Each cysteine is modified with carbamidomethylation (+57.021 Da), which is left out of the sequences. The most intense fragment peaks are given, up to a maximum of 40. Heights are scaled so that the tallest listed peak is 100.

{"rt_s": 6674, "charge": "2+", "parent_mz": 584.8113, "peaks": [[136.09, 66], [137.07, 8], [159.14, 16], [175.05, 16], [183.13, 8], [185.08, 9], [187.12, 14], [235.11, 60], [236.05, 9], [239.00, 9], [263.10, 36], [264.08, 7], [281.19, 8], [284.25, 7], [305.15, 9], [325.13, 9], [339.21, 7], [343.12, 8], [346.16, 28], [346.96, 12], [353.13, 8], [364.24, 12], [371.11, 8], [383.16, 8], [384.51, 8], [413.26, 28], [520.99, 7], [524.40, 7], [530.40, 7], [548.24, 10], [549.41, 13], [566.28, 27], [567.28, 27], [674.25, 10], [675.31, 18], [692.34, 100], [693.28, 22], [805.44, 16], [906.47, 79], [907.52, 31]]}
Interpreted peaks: W immonium (159.14), y1 (175.05), a2 (235.11), b2 (263.10), y2-NH3 (305.15), b3-H2O (346.16), b3 (364.24), y5-H2O (674.25), y5-NH3 (675.31), y5 (692.34), y5+i (693.28), y6 (805.44), y7 (906.47), y7+i (907.52)
Assignment: YVTIPSWFR
Posterior probability: 99%
Other contenders: n/a
PTMs: none; Explained intensity: 57%; Bonds covered: 4 of 8; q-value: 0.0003; Protein: Uncharacterized protein (LOC101264635, A0A3Q7GZI0); Position in protein: 283-291; Precursor neutral mass: 1167.608 Da; Order taken from the database: Y1-V2, P5-F8

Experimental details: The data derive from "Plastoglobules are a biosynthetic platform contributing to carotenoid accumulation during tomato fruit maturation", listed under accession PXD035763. Taxonomy: Solanum lycopersicum. Conditions of this sample: strain: Micro-Tom; material: fruit plastoglobules. For digestion, trypsin was used. Source instrument: Orbitrap Exploris 480. Fragments were measured at unit resolution, so match them within 0.5 m/z.